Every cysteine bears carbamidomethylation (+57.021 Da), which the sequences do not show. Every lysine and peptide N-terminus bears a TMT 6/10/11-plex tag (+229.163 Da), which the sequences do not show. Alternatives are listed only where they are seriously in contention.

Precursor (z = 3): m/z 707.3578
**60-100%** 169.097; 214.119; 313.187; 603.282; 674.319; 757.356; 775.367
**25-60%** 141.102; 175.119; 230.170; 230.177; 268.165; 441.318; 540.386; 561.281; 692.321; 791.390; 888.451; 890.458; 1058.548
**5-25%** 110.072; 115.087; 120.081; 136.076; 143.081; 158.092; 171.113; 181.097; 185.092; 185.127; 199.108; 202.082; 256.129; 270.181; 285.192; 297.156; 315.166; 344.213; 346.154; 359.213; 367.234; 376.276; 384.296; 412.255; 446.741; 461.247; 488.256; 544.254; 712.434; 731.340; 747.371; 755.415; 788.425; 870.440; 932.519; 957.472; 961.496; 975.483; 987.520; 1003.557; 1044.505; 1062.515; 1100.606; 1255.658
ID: EEDATLSSPAVVMPTMGR
Est. probability: 0.99
Other candidates: nothing close
Modified residues: only the fixed ones | Formula: C86[13C]4H151N22[15N]O31S2 | Calculated mass: 2119.0492 Da | Mass error: +1.1 ppm | Share of listed intensity explained: 63% | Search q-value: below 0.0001 | Species: Homo sapiens | Order taken from the database: P14-G17
Marked peaks: y1 = 175.119, y5 = 561.281, y6 = 692.321, y7 = 791.390, y8 = 890.458, y9 = 961.496, y10 = 1058.548, b1 = 359.213, b2 = 488.256, b3 = 603.282, b4 = 674.319, b5 = 775.367, b6 = 888.451, b7 = 975.483, b8 = 1062.515, y1-NH3 = 158.092, y3-NH3 = 346.154, y5-NH3 = 544.254, b5-H2O = 757.356, b6-H2O = 870.440, b7-H2O = 957.472, b8-H2O = 1044.505, a5 = 747.371, int(PA-CO) = 141.102, int(PA) = 169.097, int(AV) = 171.113, int(PT-H2O) = 181.097, int(SP) = 185.092, int(PT) = 199.108, int(SPA) = 256.129, int(PAV) = 268.165, int(AVV) = 270.181, int(PAVV) = 367.234, tag ion = 230.170

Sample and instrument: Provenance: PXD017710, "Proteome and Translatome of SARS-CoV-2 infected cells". The sample analysed here came from Homo sapiens. Recorded for this sample: run type: fraction series; material: cells; fraction: 3. The peptides result from digestion with trypsin. Instrument: Q Exactive HF; fragmentation: HCD.